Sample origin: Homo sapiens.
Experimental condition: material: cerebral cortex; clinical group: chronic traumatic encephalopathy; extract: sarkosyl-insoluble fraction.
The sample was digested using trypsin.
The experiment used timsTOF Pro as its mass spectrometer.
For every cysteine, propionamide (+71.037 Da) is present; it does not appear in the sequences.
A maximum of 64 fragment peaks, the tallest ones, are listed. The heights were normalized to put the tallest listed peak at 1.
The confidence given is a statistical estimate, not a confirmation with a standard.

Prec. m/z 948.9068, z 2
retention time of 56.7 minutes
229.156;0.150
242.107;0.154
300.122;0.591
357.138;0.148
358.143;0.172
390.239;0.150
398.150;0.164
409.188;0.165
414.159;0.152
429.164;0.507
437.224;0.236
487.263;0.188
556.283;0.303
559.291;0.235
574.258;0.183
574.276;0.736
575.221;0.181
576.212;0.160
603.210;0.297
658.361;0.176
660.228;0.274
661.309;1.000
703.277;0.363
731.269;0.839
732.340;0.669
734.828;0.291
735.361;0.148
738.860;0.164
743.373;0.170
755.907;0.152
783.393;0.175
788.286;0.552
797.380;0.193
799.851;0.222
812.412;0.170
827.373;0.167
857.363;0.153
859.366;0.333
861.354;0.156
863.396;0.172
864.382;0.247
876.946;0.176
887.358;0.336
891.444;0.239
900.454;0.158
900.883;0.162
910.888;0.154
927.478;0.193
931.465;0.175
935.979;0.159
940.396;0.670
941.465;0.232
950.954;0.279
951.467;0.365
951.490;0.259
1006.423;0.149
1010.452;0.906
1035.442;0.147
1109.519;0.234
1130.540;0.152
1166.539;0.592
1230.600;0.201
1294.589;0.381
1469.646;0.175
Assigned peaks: y4 574.276, y5 +S 661.309, y6 +A 732.340, y7 +M 863.396, y8 +F 1010.452, y9 +V 1109.519, y10 +G 1166.539, y12 +GA 1294.589, y13^2+ +C 734.828, b3 +PSD 300.122, b4 +E 429.164, b5 +C 603.210, b6 +G 660.228, b7 +A 731.269, b8 +G 788.286, b9 +V 887.358, a7 703.277, a9 859.366, p-NH3^2+ 940.396
Top hit: PSDECGAGVFMASHFDR (secure)
Modifications: only the fixed ones; Theoretical neutral mass: 1895.7931 Da; Bonds covered: 11 of 16; Source protein: Ubiquitin-ribosomal protein eS31 fusion protein (RPS27A, P62979); Organism: Homo sapiens; Precursor neutral mass: 1895.799 Da